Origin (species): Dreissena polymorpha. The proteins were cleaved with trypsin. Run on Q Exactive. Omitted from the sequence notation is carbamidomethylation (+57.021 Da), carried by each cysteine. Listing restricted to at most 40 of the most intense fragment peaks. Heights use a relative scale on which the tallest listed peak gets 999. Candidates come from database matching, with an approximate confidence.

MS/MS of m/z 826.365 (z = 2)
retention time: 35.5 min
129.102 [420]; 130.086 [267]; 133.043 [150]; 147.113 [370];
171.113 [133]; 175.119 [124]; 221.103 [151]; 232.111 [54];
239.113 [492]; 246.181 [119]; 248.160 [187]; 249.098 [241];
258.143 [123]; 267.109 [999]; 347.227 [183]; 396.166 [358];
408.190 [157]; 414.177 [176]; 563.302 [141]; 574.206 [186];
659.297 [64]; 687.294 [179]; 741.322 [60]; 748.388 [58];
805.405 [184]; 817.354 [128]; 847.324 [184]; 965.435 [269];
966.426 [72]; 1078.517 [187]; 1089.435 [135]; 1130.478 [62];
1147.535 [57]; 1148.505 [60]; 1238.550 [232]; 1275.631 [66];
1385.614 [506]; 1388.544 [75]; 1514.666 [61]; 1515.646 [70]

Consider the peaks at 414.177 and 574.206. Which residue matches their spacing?
The interval measures 160.029 and matches cysteine (C) with carbamidomethylation, residue mass 160.031.

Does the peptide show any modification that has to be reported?
No modifications to list.

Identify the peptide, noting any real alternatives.
HEFCLCGGQSETVK
Match probability: 99%

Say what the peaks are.
y1-H2O = 129.102, y1-NH3 = 130.086, immonium C(cam) = 133.043, y1 = 147.113, a2 = 239.113, y2 = 246.181, b2-H2O = 249.098, b2 = 267.109, y3 = 347.227, b3-H2O = 396.166, b3 = 414.177, y5 = 563.302, b4 = 574.206, a5 = 659.297, b5 = 687.294, y7 = 748.388, y8 = 805.405, prec-H2O^2+ = 817.354, b6 = 847.324, y9 = 965.435, y10 = 1078.517, b9 = 1089.435, y11 = 1238.550, y12 = 1385.614, b12-H2O = 1388.544, y13 = 1514.666

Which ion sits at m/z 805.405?
Identity of m/z 805.405: y8 - the last 8 residues (GGQSETVK), charge 1+.

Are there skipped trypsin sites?
Zero.

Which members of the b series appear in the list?
b2, b3, b4, b5, b6 and b9.

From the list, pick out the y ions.
y1, y2, y3, y5, y7, y8, y9, y10, y11, y12 and y13.